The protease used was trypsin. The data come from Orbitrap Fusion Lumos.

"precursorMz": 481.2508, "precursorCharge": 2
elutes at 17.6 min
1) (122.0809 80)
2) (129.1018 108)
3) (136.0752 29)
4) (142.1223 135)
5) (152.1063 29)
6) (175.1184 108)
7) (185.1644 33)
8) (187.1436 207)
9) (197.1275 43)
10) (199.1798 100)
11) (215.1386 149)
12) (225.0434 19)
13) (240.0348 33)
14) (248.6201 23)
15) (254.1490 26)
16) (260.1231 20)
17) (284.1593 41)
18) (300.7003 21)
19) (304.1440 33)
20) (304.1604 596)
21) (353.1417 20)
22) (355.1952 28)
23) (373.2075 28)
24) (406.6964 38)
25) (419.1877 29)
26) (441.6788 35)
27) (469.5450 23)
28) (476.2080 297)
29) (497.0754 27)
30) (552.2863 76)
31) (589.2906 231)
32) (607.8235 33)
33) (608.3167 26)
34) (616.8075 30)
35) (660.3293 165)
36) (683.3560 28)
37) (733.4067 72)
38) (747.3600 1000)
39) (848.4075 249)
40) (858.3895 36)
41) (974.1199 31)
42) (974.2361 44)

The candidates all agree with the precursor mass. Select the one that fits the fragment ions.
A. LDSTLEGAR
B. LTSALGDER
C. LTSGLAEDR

The answer is B, LTSALGDER. Looking at matched b and y ions, we get 2 for A, 10 for B and 6 for C.

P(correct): 99%
Assigned peaks: 747.3600 = y7, 304.1604 = y2, 476.2080 = y4, 848.4075 = y8, 589.2906 = y5, 187.1436 = a2, 660.3293 = y6, 215.1386 = b2, 175.1184 = y1, 197.1275 = b2-H2O, 284.1593 = b3-H2O, 419.1877 = y3, 355.1952 = b4-H2O, 373.2075 = b4, 260.1231 = internal TSA